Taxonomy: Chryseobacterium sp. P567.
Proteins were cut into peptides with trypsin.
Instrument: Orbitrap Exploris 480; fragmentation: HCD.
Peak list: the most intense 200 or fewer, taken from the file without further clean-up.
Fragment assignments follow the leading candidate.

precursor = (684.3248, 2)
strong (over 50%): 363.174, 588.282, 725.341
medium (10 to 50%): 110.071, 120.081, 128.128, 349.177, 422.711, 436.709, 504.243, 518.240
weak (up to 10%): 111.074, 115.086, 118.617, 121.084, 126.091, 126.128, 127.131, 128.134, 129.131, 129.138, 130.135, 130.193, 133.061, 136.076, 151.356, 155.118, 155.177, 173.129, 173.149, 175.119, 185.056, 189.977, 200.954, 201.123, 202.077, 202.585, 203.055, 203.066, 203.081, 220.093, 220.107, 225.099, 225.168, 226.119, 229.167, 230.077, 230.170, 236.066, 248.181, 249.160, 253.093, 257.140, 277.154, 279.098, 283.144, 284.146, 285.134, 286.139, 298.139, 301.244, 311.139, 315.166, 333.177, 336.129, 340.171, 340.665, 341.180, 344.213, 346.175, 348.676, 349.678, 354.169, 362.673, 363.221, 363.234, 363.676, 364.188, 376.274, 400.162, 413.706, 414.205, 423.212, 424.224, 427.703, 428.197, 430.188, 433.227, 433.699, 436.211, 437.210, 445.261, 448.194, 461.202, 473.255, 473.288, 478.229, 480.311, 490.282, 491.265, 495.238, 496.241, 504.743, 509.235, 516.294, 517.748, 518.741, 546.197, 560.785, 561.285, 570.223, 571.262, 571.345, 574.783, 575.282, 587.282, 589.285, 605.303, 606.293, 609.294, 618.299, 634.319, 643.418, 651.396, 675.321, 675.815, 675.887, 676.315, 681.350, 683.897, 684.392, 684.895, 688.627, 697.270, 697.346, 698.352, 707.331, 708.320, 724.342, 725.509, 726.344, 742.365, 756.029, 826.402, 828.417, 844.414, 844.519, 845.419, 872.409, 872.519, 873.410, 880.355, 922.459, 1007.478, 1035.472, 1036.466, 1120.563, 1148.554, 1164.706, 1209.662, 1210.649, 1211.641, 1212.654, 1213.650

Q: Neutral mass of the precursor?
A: Neutral mass = 2 × (m/z − 1.00728) = 1366.635 Da.

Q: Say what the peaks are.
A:
y1 133.061
y2 220.093
y3 333.177
b1 344.213
b2 473.255
b3 588.282
b4 725.341
b4++ 363.174
b5 872.409
b5++ 436.709
b6 1035.472
b6++ 518.240
b7 1148.554
b7++ 574.783
b8++ 618.299
y2-NH3 203.066
y3-H2O 315.166
y4-H2O 478.229
b4-H2O 707.331
b4-NH3 708.320
b4-H2O++ 354.169
b5-H2O++ 427.703
b5-NH3++ 428.197
b6-H2O++ 509.235
b8-H2O++ 609.294
a2 445.261
a4 697.346
a5 844.414
a6 1007.478
a7 1120.563
p-H2O++ 675.321
internal-LS-CO 173.129
internal-LS 201.123
internal-DH-CO 225.099
internal-YL-CO 249.160
internal-DH 253.093
internal-HF-CO 257.140
internal-YL 277.154
internal-FY-CO 283.144
internal-HF 285.134
internal-FY 311.139
internal-YLS-H2O 346.175
internal-YLS 364.188
internal-DHF 400.162
internal-FYL 424.224
internal-HFY 448.194
internal-HFYL 561.285
immonium H 110.071
immonium F 120.081
immonium Y 136.076
intact tag 230.170
reporter ion 126.128
reporter ion 127.131
reporter ion 128.128
reporter ion 128.134
reporter ion 129.131
reporter ion 129.138
reporter ion 130.135
immonium H iso1 111.074
immonium F iso1 121.084
internal-FY-CO iso1 284.146
internal-HF iso1 286.139
b4++ iso1 363.676
b5++ iso1 437.210
b6++ iso1 518.741
b7++ iso1 575.282
b3 iso1 589.285
a4 iso1 698.352
b4 iso1 726.344
a5 iso1 845.419
b5 iso1 873.410
b6 iso1 1036.466

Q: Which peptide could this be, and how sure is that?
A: [TMT6plex]-NEDHFYLSN, probability 0.99

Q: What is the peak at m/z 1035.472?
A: It is b6 at m/z 1035.472: the first 6 residues (NEDHFY), charge 1+.

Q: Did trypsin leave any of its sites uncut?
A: None present.

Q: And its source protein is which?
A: Transketolase (EG352_19990, A0A1Z3W8K2, Chryseobacterium indologenes), residues 61 to 69 (shared; other genes: 3).